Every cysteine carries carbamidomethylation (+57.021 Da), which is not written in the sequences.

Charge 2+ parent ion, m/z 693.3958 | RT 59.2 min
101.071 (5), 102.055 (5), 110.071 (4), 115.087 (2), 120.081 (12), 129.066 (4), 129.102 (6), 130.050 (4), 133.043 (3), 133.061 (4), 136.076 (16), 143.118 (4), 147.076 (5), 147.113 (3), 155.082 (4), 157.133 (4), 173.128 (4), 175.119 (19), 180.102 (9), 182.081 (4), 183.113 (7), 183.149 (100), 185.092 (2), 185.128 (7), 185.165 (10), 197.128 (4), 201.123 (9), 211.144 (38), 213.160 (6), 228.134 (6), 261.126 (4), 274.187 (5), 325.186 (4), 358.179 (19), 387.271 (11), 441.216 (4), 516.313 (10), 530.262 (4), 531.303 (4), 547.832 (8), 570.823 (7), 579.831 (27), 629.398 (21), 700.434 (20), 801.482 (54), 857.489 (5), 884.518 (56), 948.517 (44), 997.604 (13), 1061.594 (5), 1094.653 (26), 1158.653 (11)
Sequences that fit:
- AGVPIM[+15.9949]TALEIVR [confident]
Mods: oxidation on M6
Chemical formula: C61H108N16O18S
Precursor error: +1.6 ppm
Intensity explained: 58%
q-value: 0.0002
Precursor neutral mass: 1384.777 Da
Order not shown by the fragments: A1-G2
Peaks accounted for: 175.119: y1, 274.187: y2, 387.271: y3, 516.313: y4, 629.398: y5, 700.434: y6, 801.482: y7, 948.517: y8, 1061.594: y9, 531.303: y9^2, 1158.653: y10, 579.831: y10^2, 129.066: b2, 228.134: b3, 325.186: b4, 884.518: y8-CH4SO, 997.604: y9-CH4SO, 1094.653: y10-CH4SO, 547.832: y10-CH4SO^2, 570.823: y10-H2O^2, 101.071: a2, 358.179: internal-PIM[+15.9949], 530.262: internal-PIM[+15.9949]TA, 102.055: immonium E

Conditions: The sample originates from Synechococcus elongatus PCC 7942 = FACHB-805. Protease: trypsin. Data were collected on Q Exactive.